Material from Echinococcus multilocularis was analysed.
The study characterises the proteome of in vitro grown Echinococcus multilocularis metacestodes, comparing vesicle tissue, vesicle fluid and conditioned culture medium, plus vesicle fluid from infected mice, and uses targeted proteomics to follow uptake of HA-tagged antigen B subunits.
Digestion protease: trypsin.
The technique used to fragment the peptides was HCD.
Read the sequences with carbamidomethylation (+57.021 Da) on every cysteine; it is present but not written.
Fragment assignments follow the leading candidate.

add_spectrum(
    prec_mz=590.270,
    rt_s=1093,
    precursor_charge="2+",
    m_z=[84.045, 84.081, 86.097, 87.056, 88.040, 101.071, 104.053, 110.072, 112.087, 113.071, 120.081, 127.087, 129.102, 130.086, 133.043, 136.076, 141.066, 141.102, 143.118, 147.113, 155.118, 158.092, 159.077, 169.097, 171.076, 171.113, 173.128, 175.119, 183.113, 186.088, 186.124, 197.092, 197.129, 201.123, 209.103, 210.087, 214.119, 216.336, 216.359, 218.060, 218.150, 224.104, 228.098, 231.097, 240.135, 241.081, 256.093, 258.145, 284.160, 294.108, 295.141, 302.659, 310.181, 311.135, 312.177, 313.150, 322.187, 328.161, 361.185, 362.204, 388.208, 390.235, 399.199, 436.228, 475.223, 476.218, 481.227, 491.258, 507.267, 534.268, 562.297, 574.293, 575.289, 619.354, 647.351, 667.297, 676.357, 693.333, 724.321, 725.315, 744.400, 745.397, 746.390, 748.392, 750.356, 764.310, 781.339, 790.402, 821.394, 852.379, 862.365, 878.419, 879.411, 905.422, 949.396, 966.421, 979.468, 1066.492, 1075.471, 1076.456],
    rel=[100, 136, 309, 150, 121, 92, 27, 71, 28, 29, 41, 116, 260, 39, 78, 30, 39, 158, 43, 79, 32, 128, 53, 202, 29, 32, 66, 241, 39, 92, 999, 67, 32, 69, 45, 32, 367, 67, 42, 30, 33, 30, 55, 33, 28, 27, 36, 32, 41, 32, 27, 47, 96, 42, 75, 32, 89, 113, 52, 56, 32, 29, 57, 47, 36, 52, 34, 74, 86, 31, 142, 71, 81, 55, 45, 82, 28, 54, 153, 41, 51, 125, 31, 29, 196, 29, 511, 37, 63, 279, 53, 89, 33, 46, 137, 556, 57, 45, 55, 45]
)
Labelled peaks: [(175.119, "y1"), (322.187, "y2"), (436.228, "y3"), (507.267, "y4"), (667.297, "y5"), (724.321, "y6"), (781.339, "y7"), (852.379, "y8"), (966.421, "y9"), (214.119, "b2"), (328.161, "b3"), (399.199, "b4"), (158.092, "y1-NH3"), (764.310, "y7-NH3"), (949.396, "y9-NH3"), (197.092, "b2-NH3"), (311.135, "b3-NH3"), (87.056, "a1"), (186.124, "a2"), (186.088, "internal-NA"), (218.060, "internal-GC"), (112.087, "imm R-NH3"), (120.081, "imm F"), (133.043, "imm C(cam)")]
Match: NVNAGGCANFR (very strong, 99%)
Modified residues: only the fixed ones; Elemental formula: C47H74N18O16S; Calculated monoisotopic mass: 1178.5251 Da; Matched intensity: 47%; Residues whose order the peaks leave open: N1-V2